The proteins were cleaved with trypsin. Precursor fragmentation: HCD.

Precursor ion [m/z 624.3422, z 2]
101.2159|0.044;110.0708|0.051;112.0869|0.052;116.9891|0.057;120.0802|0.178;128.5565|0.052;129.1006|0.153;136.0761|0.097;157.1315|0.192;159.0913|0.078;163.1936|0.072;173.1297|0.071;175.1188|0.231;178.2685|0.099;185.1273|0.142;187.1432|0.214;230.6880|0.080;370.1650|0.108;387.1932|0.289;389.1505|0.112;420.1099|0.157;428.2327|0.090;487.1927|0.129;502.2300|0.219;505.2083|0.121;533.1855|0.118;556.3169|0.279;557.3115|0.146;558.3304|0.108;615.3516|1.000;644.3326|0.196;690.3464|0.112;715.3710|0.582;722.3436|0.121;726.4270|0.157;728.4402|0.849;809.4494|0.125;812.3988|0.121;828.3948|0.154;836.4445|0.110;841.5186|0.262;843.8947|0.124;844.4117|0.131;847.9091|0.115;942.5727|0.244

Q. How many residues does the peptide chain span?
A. The peptide has 13 residues.

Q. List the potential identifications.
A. GTM[Oxidation]TLIGGVVAGR (0.99)

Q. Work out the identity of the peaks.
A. 175.1188 -> y1; 558.3304 -> y6; 615.3516 -> y7; 728.4402 -> y8; 841.5186 -> y9; 942.5727 -> y10; 690.3464 -> b7; 389.1505 -> b4-H2O; 502.2300 -> b5-H2O; 112.0869 -> imm. R-NH3

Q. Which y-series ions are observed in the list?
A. y1, y6, y7, y8, y9 and y10.

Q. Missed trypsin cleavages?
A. Zero missed sites.

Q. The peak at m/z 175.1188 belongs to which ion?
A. m/z 175.1188 represents y1, namely the last residue (R), charge 1+.

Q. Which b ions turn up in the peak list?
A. b7.